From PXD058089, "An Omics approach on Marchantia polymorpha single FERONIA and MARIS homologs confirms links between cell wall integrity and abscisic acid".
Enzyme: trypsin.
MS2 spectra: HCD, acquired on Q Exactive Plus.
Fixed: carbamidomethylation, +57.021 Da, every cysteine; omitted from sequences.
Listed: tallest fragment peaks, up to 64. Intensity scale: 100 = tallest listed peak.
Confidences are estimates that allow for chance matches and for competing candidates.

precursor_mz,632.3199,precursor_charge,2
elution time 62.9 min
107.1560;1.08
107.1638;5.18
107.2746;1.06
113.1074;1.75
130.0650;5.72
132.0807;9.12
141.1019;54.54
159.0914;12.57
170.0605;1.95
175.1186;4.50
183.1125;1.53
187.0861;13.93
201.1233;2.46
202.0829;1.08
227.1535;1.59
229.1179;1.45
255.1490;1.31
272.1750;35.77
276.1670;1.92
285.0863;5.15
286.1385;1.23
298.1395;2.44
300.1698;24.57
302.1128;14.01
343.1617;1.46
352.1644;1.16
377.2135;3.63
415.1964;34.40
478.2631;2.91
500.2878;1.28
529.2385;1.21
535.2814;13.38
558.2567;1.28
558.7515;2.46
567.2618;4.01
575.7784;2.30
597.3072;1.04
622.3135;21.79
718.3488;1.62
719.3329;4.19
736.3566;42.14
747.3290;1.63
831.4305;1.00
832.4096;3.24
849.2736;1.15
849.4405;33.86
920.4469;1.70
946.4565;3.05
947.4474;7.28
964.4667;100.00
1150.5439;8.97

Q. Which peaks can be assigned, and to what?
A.
159.0914 immonium W
175.1186 y1
201.1233 int(DL-CO)
202.0829 int(NS)
229.1179 int(DL)
272.1750 a2
276.1670 y2
300.1698 b2
302.1128 int(WD)
343.1617 int(DLN)
377.2135 y3
415.1964 b3
478.2631 y4
529.2385 int(WDLN)
535.2814 y5
567.2618 y10-NH3 2+
575.7784 y10 2+
622.3135 y6
718.3488 y7-H2O
719.3329 y7-NH3
736.3566 y7
831.4305 y8-H2O
832.4096 y8-NH3
849.4405 y8
946.4565 y9-H2O
947.4474 y9-NH3
964.4667 y9
1150.5439 y10

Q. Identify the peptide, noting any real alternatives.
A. LWDLNSGTTTR
Chance of being right: 0.99

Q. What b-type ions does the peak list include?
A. b2 and b3.

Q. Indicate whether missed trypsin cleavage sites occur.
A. No.

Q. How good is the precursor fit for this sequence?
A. The calculated m/z equals 632.3200; accordingly, the error equals -0.2 ppm.

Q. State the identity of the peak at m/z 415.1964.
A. m/z 415.1964, ion b3, the first 3 residues (LWD), charge 1+.